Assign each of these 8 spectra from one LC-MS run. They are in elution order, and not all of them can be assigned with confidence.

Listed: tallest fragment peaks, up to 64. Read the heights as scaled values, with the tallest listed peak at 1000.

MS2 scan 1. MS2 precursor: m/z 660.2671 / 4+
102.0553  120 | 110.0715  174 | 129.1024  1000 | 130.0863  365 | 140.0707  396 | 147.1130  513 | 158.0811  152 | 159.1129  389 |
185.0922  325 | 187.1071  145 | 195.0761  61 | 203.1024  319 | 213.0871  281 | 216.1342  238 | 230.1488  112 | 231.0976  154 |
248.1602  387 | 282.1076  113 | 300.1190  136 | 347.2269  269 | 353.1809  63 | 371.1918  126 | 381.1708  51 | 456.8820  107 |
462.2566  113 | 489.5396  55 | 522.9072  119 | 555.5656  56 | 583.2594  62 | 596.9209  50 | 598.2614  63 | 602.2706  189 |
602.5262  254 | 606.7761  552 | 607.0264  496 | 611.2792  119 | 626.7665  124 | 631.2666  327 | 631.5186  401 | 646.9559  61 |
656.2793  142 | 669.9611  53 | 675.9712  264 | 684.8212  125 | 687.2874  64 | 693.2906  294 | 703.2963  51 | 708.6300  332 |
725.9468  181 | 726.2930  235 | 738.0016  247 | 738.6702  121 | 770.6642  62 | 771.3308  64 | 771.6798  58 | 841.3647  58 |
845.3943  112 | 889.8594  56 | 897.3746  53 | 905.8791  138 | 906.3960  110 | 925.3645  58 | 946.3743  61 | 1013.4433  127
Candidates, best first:
#1 ETSVS(ph)KEDTDHEEKAS(ph)NEDVTK (confidence 40%)
#2 ETS(ph)VSKEDTDHEEKAS(ph)NEDVTK (confidence 30%)
#3 ETSVSKEDT(ph)DHEEKAS(ph)NEDVTK (confidence 15%)
#4 something unlisted (confidence 15%)
The peaks do not settle the modification site.
Organism: Homo sapiens
Ions assigned for the first candidate:
102.0553  120 <a1+> | 110.0715  174 <imm H> | 129.1024  1000 <y1-H2O+> | 130.0863  365 <y1-NH3+> | 140.0707  396 <?> | 147.1130  513 <y1+> | 158.0811  152 <?> | 159.1129  389 <?> |
185.0922  325 <?> | 187.1071  145 <?> | 195.0761  61 <?> | 203.1024  319 <a2+> | 213.0871  281 <b2-H2O+> | 216.1342  238 <?> | 230.1488  112 <y2-H2O+> | 231.0976  154 <b2+> |
248.1602  387 <y2+> | 282.1076  113 <?> | 300.1190  136 <b3-H2O+> | 347.2269  269 <y3+> | 353.1809  63 <?> | 371.1918  126 <?> | 381.1708  51 <?> | 456.8820  107 <?> |
462.2566  113 <y4+> | 489.5396  55 <y12+++> | 522.9072  119 <?> | 555.5656  56 <?> | 583.2594  62 <?> | 596.9209  50 <?> | 598.2614  63 <?> | 602.2706  189 <?> |
602.5262  254 <?> | 606.7761  552 <?> | 607.0264  496 <?> | 611.2792  119 <?> | 626.7665  124 <?> | 631.2666  327 <?> | 631.5186  401 <?> | 646.9559  61 <?> |
656.2793  142 <y11-H2O++> | 669.9611  53 <?> | 675.9712  264 <?> | 684.8212  125 <y12-H3PO4++> | 687.2874  64 <?> | 693.2906  294 <?> | 703.2963  51 <?> | 708.6300  332 <?> |
725.9468  181 <?> | 726.2930  235 <?> | 738.0016  247 <?> | 738.6702  121 <?> | 770.6642  62 <?> | 771.3308  64 <?> | 771.6798  58 <?> | 841.3647  58 <?> |
845.3943  112 <y8-H3PO4+> | 889.8594  56 <?> | 897.3746  53 <?> | 905.8791  138 <?> | 906.3960  110 <?> | 925.3645  58 <y8-H2O+> | 946.3743  61 <?> | 1013.4433  127 <?>

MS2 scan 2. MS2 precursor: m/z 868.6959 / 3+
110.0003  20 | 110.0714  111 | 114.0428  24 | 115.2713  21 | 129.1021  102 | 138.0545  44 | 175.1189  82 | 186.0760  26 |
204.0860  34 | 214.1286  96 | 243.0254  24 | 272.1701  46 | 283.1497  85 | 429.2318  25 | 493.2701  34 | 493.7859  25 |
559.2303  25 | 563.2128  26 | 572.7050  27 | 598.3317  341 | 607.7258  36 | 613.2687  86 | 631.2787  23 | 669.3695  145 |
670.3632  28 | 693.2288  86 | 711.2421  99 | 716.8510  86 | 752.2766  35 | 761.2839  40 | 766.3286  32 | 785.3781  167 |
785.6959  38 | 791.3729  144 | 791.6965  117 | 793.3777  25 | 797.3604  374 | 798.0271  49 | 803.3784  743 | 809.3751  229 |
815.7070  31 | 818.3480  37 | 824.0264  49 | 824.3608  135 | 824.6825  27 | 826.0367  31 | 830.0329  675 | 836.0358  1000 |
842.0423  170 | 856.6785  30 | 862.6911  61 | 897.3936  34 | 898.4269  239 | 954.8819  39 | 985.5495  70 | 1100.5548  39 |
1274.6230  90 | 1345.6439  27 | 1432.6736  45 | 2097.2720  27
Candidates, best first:
#1 RGS(ph)SSSS(ph)PEHSASSDSTKAPQTPR (confidence 40%)
#2 RGSS(ph)SSS(ph)PEHSASSDSTKAPQTPR (confidence 10%)
#3 RGS(ph)S(ph)SSSPEHSASSDSTKAPQTPR (confidence 10%)
#4 RGS(ph)SS(ph)SSPEHSASSDSTKAPQTPR (confidence 10%)
#5 something unlisted (confidence 30%)
The peaks do not settle the modification site.
Ions assigned for the first candidate:
110.0003  20 <?> | 110.0714  111 <imm H> | 114.0428  24 <?> | 115.2713  21 <?> | 129.1021  102 <?> | 138.0545  44 <?> | 175.1189  82 <y1+> | 186.0760  26 <?> |
204.0860  34 <?> | 214.1286  96 <b2+> | 243.0254  24 <?> | 272.1701  46 <y2+> | 283.1497  85 <b3-H3PO4+> | 429.2318  25 <?> | 493.2701  34 <y9++> | 493.7859  25 <?> |
559.2303  25 <?> | 563.2128  26 <?> | 572.7050  27 <?> | 598.3317  341 <y5+> | 607.7258  36 <?> | 613.2687  86 <?> | 631.2787  23 <?> | 669.3695  145 <y6+> |
670.3632  28 <?> | 693.2288  86 <?> | 711.2421  99 <b7-H3PO4+> | 716.8510  86 <y14++> | 752.2766  35 <?> | 761.2839  40 <b15-H3PO4++> | 766.3286  32 <?> | 785.3781  167 <y15++> |
785.6959  38 <?> | 791.3729  144 <?> | 791.6965  117 <?> | 793.3777  25 <?> | 797.3604  374 <?> | 798.0271  49 <?> | 803.3784  743 <?> | 809.3751  229 <?> |
815.7070  31 <?> | 818.3480  37 <?> | 824.0264  49 <?> | 824.3608  135 <?> | 824.6825  27 <?> | 826.0367  31 <?> | 830.0329  675 <?> | 836.0358  1000 <prec-H3PO4+++> |
842.0423  170 <?> | 856.6785  30 <?> | 862.6911  61 <prec-H2O+++> | 897.3936  34 <?> | 898.4269  239 <y17++> | 954.8819  39 <b19-H3PO4++> | 985.5495  70 <y9+> | 1100.5548  39 <y10+> |
1274.6230  90 <y12+> | 1345.6439  27 <y13+> | 1432.6736  45 <y14+> | 2097.2720  27 <?>

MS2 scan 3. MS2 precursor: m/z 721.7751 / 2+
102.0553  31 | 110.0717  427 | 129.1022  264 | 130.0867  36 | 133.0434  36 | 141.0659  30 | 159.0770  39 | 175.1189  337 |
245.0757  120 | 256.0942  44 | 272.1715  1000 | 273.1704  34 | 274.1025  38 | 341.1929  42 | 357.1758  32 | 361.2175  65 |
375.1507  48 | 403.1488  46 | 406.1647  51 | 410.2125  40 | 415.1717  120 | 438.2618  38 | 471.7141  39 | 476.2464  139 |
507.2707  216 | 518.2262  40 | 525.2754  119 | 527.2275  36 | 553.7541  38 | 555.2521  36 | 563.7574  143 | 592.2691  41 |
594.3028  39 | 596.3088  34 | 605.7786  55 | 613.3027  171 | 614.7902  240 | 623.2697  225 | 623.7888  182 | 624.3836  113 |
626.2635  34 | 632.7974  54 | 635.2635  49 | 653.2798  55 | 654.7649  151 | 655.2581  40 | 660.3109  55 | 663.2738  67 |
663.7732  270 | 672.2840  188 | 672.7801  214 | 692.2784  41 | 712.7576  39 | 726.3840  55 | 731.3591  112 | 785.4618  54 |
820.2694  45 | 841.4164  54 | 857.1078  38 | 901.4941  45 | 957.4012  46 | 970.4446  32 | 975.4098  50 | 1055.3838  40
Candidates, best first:
#1 GTDELHS(ph)PSS(ph)PR (confidence 98%)
Mods: phosphorylation on S7 and phosphorylation on S10 | Chemical formula: C52H85N17O27P2 | Monoisotopic mass: 1441.5276 Da | Precursor mass error: +5.6 ppm | Organism: Homo sapiens | Order taken from the database: G1-T2, L5-H6, S7-S10
Ions assigned:
102.0553  31 <imm E> | 110.0717  427 <imm H> | 129.1022  264 <?> | 130.0867  36 <?> | 133.0434  36 <?> | 141.0659  30 <b2-H2O+> | 159.0770  39 <b2+> | 175.1189  337 <y1+> |
245.0757  120 <?> | 256.0942  44 <b3-H2O+> | 272.1715  1000 <y2+> | 273.1704  34 <?> | 274.1025  38 <b3+> | 341.1929  42 <y3-H3PO4+> | 357.1758  32 <?> | 361.2175  65 <?> |
375.1507  48 <a4+> | 403.1488  46 <b4+> | 406.1647  51 <?> | 410.2125  40 <?> | 415.1717  120 <y7-H3PO4++> | 438.2618  38 <?> | 471.7141  39 <y8-H3PO4++> | 476.2464  139 <?> |
507.2707  216 <?> | 518.2262  40 <?> | 525.2754  119 <y5-H3PO4+> | 527.2275  36 <?> | 553.7541  38 <?> | 555.2521  36 <?> | 563.7574  143 <?> | 592.2691  41 <?> |
594.3028  39 <?> | 596.3088  34 <?> | 605.7786  55 <?> | 613.3027  171 <?> | 614.7902  240 <?> | 623.2697  225 <?> | 623.7888  182 <?> | 624.3836  113 <?> |
626.2635  34 <?> | 632.7974  54 <?> | 635.2635  49 <?> | 653.2798  55 <b6+> | 654.7649  151 <?> | 655.2581  40 <?> | 660.3109  55 <?> | 663.2738  67 <?> |
663.7732  270 <?> | 672.2840  188 <?> | 672.7801  214 <prec-H3PO4++> | 692.2784  41 <y6-H3PO4+> | 712.7576  39 <prec-H2O++> | 726.3840  55 <?> | 731.3591  112 <?> | 785.4618  54 <?> |
820.2694  45 <?> | 841.4164  54 <?> | 857.1078  38 <?> | 901.4941  45 <?> | 957.4012  46 <?> | 970.4446  32 <?> | 975.4098  50 <?> | 1055.3838  40 <?>

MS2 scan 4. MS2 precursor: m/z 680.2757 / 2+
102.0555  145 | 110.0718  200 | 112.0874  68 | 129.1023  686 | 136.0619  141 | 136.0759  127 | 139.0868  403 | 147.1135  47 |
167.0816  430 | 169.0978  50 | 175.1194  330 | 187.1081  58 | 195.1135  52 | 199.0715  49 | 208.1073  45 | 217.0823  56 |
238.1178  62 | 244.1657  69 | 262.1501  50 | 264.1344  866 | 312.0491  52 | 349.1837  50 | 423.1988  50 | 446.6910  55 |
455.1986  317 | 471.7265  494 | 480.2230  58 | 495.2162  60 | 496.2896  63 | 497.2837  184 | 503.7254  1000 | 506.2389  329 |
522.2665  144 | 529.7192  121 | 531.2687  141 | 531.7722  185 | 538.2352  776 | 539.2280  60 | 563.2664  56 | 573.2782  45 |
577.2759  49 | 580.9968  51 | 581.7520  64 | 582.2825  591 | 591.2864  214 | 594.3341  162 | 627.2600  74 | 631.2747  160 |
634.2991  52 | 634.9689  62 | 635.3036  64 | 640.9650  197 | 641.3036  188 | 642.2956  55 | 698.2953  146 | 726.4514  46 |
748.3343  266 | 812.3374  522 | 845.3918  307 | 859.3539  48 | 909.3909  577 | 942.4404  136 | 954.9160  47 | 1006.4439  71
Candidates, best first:
#1 VSS(ph)PPNAM(ox)MSSR (confidence 90%)
#2 VSS(ph)PPNAMM(ox)SSR (confidence 5%)
The peaks do not settle the modification site.
Mods: phosphorylation on S3 and oxidation on M8 | Chemical formula: C50H87N16O22PS2 | Monoisotopic mass: 1358.5360 Da | Precursor mass error: +0.6 ppm | Organism: Homo sapiens | Order taken from the database: V1-S2
Ions assigned for the first candidate:
102.0555  145 <?> | 110.0718  200 <?> | 112.0874  68 <imm R-NH3> | 129.1023  686 <?> | 136.0619  141 <?> | 136.0759  127 <?> | 139.0868  403 <?> | 147.1135  47 <?> |
167.0816  430 <?> | 169.0978  50 <b2-H2O+> | 175.1194  330 <y1+> | 187.1081  58 <b2+> | 195.1135  52 <?> | 199.0715  49 <?> | 208.1073  45 <?> | 217.0823  56 <?> |
238.1178  62 <?> | 244.1657  69 <?> | 262.1501  50 <y2+> | 264.1344  866 <?> | 312.0491  52 <?> | 349.1837  50 <y3+> | 423.1988  50 <y8-CH4SO++> | 446.6910  55 <?> |
455.1986  317 <y8++> | 471.7265  494 <y9-CH4SO++> | 480.2230  58 <y4+> | 495.2162  60 <y9-NH3++> | 496.2896  63 <?> | 497.2837  184 <?> | 503.7254  1000 <y9++> | 506.2389  329 <?> |
522.2665  144 <?> | 529.7192  121 <?> | 531.2687  141 <?> | 531.7722  185 <?> | 538.2352  776 <y10-H3PO4++> | 539.2280  60 <?> | 563.2664  56 <?> | 573.2782  45 <?> |
577.2759  49 <?> | 580.9968  51 <?> | 581.7520  64 <y11-H3PO4++> | 582.2825  591 <?> | 591.2864  214 <?> | 594.3341  162 <?> | 627.2600  74 <y5+> | 631.2747  160 <?> |
634.2991  52 <y6-CH4SO+> | 634.9689  62 <?> | 635.3036  64 <?> | 640.9650  197 <?> | 641.3036  188 <?> | 642.2956  55 <?> | 698.2953  146 <y6+> | 726.4514  46 <?> |
748.3343  266 <?> | 812.3374  522 <y7+> | 845.3918  307 <y8-CH4SO+> | 859.3539  48 <?> | 909.3909  577 <y8+> | 942.4404  136 <y9-CH4SO+> | 954.9160  47 <?> | 1006.4439  71 <y9+>

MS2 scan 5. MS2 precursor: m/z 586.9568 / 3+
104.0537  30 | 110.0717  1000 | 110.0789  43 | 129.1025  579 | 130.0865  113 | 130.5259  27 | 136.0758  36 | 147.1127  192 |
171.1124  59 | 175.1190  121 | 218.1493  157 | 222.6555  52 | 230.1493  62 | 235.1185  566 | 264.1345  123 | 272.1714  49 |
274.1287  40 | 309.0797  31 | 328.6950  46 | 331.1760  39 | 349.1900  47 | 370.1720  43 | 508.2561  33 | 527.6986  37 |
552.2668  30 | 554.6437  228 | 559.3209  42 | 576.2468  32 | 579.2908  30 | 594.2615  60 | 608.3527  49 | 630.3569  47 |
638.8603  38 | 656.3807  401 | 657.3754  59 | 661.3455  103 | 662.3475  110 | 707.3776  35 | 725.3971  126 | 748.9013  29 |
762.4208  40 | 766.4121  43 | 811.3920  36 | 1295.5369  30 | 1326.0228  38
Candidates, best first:
#1 HPTGNSITKS(ph)PPLMAK (confidence 90%)
#2 HPTGNSIT(ph)KSPPLMAK (confidence 10%)
The peaks do not settle the modification site.
Mods: phosphorylation on S10 | Chemical formula: C73H124N21O25PS | Monoisotopic mass: 1757.8536 Da | Precursor mass error: -2.8 ppm | Organism: Homo sapiens | Order taken from the database: H1-P2, T3-S6, I7-S10, P12-L13
Ions assigned for the first candidate:
104.0537  30 <imm M> | 110.0717  1000 <imm H> | 110.0789  43 <?> | 129.1025  579 <y1-H2O+> | 130.0865  113 <y1-NH3+> | 130.5259  27 <?> | 136.0758  36 <?> | 147.1127  192 <y1+> |
171.1124  59 <?> | 175.1190  121 <?> | 218.1493  157 <y2+> | 222.6555  52 <?> | 230.1493  62 <internal TK> | 235.1185  566 <b2+> | 264.1345  123 <?> | 272.1714  49 <?> |
274.1287  40 <?> | 309.0797  31 <?> | 328.6950  46 <y6++> | 331.1760  39 <?> | 349.1900  47 <y3+> | 370.1720  43 <internal PTGN> | 508.2561  33 <?> | 527.6986  37 <?> |
552.2668  30 <?> | 554.6437  228 <?> | 559.3209  42 <y5+> | 576.2468  32 <b6-H2O+> | 579.2908  30 <?> | 594.2615  60 <b6+> | 608.3527  49 <?> | 630.3569  47 <?> |
638.8603  38 <?> | 656.3807  401 <y6+> | 657.3754  59 <?> | 661.3455  103 <?> | 662.3475  110 <?> | 707.3776  35 <?> | 725.3971  126 <y7-H3PO4+> | 748.9013  29 <?> |
762.4208  40 <y15-H3PO4++> | 766.4121  43 <?> | 811.3920  36 <?> | 1295.5369  30 <?> | 1326.0228  38 <?>

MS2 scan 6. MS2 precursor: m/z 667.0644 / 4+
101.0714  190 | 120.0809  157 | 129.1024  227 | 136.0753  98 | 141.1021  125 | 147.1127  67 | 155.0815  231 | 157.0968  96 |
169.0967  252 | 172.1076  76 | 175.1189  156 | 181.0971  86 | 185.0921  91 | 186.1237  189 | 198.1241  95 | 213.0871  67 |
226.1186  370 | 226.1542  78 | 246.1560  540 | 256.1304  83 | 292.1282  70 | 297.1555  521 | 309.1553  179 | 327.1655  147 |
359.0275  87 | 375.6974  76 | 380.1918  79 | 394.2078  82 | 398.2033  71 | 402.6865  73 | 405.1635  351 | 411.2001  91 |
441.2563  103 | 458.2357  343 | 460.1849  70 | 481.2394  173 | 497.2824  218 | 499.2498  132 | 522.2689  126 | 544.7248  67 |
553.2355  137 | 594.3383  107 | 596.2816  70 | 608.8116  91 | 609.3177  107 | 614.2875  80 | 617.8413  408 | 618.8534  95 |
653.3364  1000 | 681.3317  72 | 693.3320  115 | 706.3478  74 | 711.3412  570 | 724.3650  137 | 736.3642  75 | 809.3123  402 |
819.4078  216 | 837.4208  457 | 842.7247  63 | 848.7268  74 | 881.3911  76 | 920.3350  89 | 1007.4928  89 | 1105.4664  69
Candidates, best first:
#1 VRGGAPDPSPGATATPGAPAQPSS(ph)PDAR (confidence 75%)
#2 VRGGAPDPSPGATATPGAPAQPS(ph)SPDAR (confidence 15%)
The peaks do not settle the modification site.
Organism: Homo sapiens
Ions assigned for the first candidate:
101.0714  190 <imm Q> | 120.0809  157 <b2-NH3++> | 129.1024  227 <?> | 136.0753  98 <?> | 141.1021  125 <internal AP-CO> | 147.1127  67 <?> | 155.0815  231 <internal PG> | 157.0968  96 <internal PS-CO> |
169.0967  252 <internal AP> | 172.1076  76 <?> | 175.1189  156 <y1+> | 181.0971  86 <y3++> | 185.0921  91 <internal PS> | 186.1237  189 <?> | 198.1241  95 <internal QP-CO> | 213.0871  67 <internal PD> |
226.1186  370 <internal QP> | 226.1542  78 <?> | 246.1560  540 <y2+> | 256.1304  83 <internal TPG> | 292.1282  70 <?> | 297.1555  521 <internal PAQ> | 309.1553  179 <?> | 327.1655  147 <internal PGAT> |
359.0275  87 <?> | 375.6974  76 <b8++> | 380.1918  79 <?> | 394.2078  82 <internal PAQP> | 398.2033  71 <internal PGATA> | 402.6865  73 <?> | 405.1635  351 <y7++> | 411.2001  91 <?> |
441.2563  103 <b5+> | 458.2357  343 <y4+> | 460.1849  70 <y8-H2O++> | 481.2394  173 <internal PAQPS> | 497.2824  218 <?> | 499.2498  132 <internal PGATAT> | 522.2689  126 <internal PGAPAQ> | 544.7248  67 <y10-NH3++> |
553.2355  137 <y10++> | 594.3383  107 <?> | 596.2816  70 <?> | 608.8116  91 <b14-H2O++> | 609.3177  107 <b14-H2O++ isotope> | 614.2875  80 <y6-H3PO4+> | 617.8413  408 <?> | 618.8534  95 <?> |
653.3364  1000 <b7+> | 681.3317  72 <?> | 693.3320  115 <?> | 706.3478  74 <?> | 711.3412  570 <y7-H3PO4+> | 724.3650  137 <?> | 736.3642  75 <b17-H2O++> | 809.3123  402 <y7+> |
819.4078  216 <b9-H2O+> | 837.4208  457 <b9+> | 842.7247  63 <?> | 848.7268  74 <?> | 881.3911  76 <?> | 920.3350  89 <?> | 1007.4928  89 <y10-H3PO4+> | 1105.4664  69 <y10+>

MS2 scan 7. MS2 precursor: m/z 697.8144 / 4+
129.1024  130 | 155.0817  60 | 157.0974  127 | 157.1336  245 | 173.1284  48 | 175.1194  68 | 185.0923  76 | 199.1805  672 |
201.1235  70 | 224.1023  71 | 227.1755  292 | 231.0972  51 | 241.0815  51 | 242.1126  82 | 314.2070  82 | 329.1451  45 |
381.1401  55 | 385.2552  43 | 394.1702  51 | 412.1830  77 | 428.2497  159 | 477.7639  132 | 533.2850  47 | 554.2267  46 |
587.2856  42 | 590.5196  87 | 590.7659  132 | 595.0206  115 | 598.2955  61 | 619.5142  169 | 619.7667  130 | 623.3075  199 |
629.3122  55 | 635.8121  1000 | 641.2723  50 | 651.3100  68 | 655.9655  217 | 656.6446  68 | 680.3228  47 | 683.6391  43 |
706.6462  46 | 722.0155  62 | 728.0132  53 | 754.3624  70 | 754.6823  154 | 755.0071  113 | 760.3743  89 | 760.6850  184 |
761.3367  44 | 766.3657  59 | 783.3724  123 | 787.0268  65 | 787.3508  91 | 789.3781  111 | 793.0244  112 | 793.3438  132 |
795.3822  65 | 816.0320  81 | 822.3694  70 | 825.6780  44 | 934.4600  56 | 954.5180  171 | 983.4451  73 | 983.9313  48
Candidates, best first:
#1 IISPGSST(ph)PSSTRS(ph)PPPGRDESYPR (confidence 25%)
#2 IISPGS(ph)STPSSTRS(ph)PPPGRDESYPR (confidence 15%)
#3 IIS(ph)PGSSTPSSTRS(ph)PPPGRDESYPR (confidence 15%)
#4 IISPGSS(ph)TPSSTRS(ph)PPPGRDESYPR (confidence 10%)
#5 something unlisted (confidence 35%)
The peaks do not settle the modification site.
Ions assigned for the first candidate:
129.1024  130 <?> | 155.0817  60 <?> | 157.0974  127 <?> | 157.1336  245 <?> | 173.1284  48 <?> | 175.1194  68 <y1+> | 185.0923  76 <?> | 199.1805  672 <a2+> |
201.1235  70 <?> | 224.1023  71 <internal SPG-H2O> | 227.1755  292 <b2+> | 231.0972  51 <?> | 241.0815  51 <?> | 242.1126  82 <internal SPG> | 314.2070  82 <b3+> | 329.1451  45 <internal SPGS> |
381.1401  55 <?> | 385.2552  43 <?> | 394.1702  51 <?> | 412.1830  77 <?> | 428.2497  159 <?> | 477.7639  132 <?> | 533.2850  47 <?> | 554.2267  46 <?> |
587.2856  42 <y10++> | 590.5196  87 <?> | 590.7659  132 <?> | 595.0206  115 <?> | 598.2955  61 <?> | 619.5142  169 <y22++++> | 619.7667  130 <y22++++ isotope> | 623.3075  199 <?> |
629.3122  55 <?> | 635.8121  1000 <y11++> | 641.2723  50 <y23++++> | 651.3100  68 <y5+> | 655.9655  217 <y17+++> | 656.6446  68 <?> | 680.3228  47 <?> | 683.6391  43 <?> |
706.6462  46 <?> | 722.0155  62 <?> | 728.0132  53 <?> | 754.3624  70 <?> | 754.6823  154 <?> | 755.0071  113 <?> | 760.3743  89 <?> | 760.6850  184 <?> |
761.3367  44 <?> | 766.3657  59 <?> | 783.3724  123 <?> | 787.0268  65 <?> | 787.3508  91 <?> | 789.3781  111 <?> | 793.0244  112 <?> | 793.3438  132 <?> |
795.3822  65 <?> | 816.0320  81 <?> | 822.3694  70 <?> | 825.6780  44 <y22+++> | 934.4600  56 <y17-H3PO4++> | 954.5180  171 <?> | 983.4451  73 <y17++> | 983.9313  48 <?>

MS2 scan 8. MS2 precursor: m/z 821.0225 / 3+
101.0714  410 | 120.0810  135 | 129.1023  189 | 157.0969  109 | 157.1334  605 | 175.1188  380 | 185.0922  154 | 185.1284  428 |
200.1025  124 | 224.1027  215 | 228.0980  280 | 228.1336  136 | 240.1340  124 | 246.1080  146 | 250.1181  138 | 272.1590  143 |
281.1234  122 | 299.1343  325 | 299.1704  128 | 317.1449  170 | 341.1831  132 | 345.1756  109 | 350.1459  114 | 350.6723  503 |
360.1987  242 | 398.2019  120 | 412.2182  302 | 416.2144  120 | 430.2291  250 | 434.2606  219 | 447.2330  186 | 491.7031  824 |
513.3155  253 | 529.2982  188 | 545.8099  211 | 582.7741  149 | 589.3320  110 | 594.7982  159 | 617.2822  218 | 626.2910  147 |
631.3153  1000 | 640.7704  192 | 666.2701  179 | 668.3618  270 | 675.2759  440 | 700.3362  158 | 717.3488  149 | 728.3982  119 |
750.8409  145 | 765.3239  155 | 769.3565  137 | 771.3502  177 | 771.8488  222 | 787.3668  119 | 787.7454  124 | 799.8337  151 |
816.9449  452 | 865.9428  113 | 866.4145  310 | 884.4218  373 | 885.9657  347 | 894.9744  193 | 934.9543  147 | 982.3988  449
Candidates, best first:
#1 TSQC(cam)SS(ph)PSLSASPGS(ph)PTRPQIR (confidence 75%)
#2 TSQC(cam)S(ph)SPSLSASPGS(ph)PTRPQIR (confidence 10%)
#3 something unlisted (confidence 15%)
The peaks do not settle the modification site.
Organism: Homo sapiens
Ions assigned for the first candidate:
101.0714  410 <imm Q> | 120.0810  135 <?> | 129.1023  189 <?> | 157.0969  109 <?> | 157.1334  605 <?> | 175.1188  380 <y1+> | 185.0922  154 <?> | 185.1284  428 <?> |
200.1025  124 <?> | 224.1027  215 <?> | 228.0980  280 <?> | 228.1336  136 <?> | 240.1340  124 <?> | 246.1080  146 <?> | 250.1181  138 <?> | 272.1590  143 <?> |
281.1234  122 <?> | 299.1343  325 <b3-H2O+> | 299.1704  128 <?> | 317.1449  170 <b3+> | 341.1831  132 <?> | 345.1756  109 <?> | 350.1459  114 <?> | 350.6723  503 <?> |
360.1987  242 <?> | 398.2019  120 <?> | 412.2182  302 <?> | 416.2144  120 <?> | 430.2291  250 <?> | 434.2606  219 <y7++> | 447.2330  186 <?> | 491.7031  824 <?> |
513.3155  253 <y4+> | 529.2982  188 <?> | 545.8099  211 <y10-H3PO4++> | 582.7741  149 <?> | 589.3320  110 <y11-H3PO4++> | 594.7982  159 <y10++> | 617.2822  218 <?> | 626.2910  147 <?> |
631.3153  1000 <?> | 640.7704  192 <?> | 666.2701  179 <?> | 668.3618  270 <y13-H3PO4++> | 675.2759  440 <?> | 700.3362  158 <?> | 717.3488  149 <y13++> | 728.3982  119 <?> |
750.8409  145 <?> | 765.3239  155 <?> | 769.3565  137 <?> | 771.3502  177 <?> | 771.8488  222 <?> | 787.3668  119 <?> | 787.7454  124 <?> | 799.8337  151 <?> |
816.9449  452 <y16-H3PO4++> | 865.9428  113 <y16++> | 866.4145  310 <?> | 884.4218  373 <?> | 885.9657  347 <?> | 894.9744  193 <?> | 934.9543  147 <?> | 982.3988  449 <?>

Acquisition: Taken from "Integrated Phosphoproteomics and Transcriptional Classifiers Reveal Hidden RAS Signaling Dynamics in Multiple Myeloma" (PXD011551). The sample originates from Homo sapiens. Conditions of this sample: health: multiple myeloma; strain: AMO-1; extract: phosphopeptide enrichment (Fe3+-IMAC). The proteins had been digested by trypsin. Fragmentation was carried out by HCD, with Q Exactive Plus as the instrument.